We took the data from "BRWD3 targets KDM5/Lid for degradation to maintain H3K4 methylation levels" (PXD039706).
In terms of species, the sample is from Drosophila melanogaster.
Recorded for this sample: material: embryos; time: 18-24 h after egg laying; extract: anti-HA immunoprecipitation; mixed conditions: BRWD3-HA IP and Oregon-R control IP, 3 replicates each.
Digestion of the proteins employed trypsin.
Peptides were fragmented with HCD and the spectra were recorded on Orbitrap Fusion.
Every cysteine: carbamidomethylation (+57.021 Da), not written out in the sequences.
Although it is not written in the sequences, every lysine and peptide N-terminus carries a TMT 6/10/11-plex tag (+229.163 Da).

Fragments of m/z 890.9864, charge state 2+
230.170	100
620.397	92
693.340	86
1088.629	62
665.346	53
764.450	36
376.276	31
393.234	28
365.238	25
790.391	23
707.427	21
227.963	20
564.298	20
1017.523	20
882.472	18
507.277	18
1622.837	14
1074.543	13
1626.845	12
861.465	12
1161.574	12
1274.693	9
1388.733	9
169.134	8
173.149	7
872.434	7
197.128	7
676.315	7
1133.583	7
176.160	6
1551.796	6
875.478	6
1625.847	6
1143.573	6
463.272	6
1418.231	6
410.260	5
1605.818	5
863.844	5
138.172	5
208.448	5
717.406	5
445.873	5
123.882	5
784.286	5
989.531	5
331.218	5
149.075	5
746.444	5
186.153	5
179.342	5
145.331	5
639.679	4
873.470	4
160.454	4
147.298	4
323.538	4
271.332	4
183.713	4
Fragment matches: 376.276 = y1, 620.397 = y3, 707.427 = y4, 764.450 = y5, 1088.629 = y8, 1274.693 = y10, 1388.733 = y11, 393.234 = b1, 507.277 = b2, 564.298 = b3, 693.340 = b4, 790.391 = b5, 1017.523 = b7, 1074.543 = b8, 1161.574 = b9, 746.444 = y5-H2O, 875.478 = y6-NH3, 676.315 = b4-NH3, 872.434 = b6-NH3, 1143.573 = b9-H2O, 365.238 = a1, 665.346 = a4, 989.531 = a7, 1133.583 = a9, 882.472 = precursor-NH3^2, 169.134 = int PV-CO, 197.128 = int PV, 230.170 = intact tag
Best match: YNGEPVQGSPFK
How sure: 0.99
Other possibilities: nothing close
Mods: only the fixed ones; Formula: C76[13C]8H127N17[15N]2O23; Precursor mass error: +1.2 ppm; Explained intensity: 79%; Neutral mass: 1779.958 Da; Order not shown by the fragments: V6-Q7, P10-F11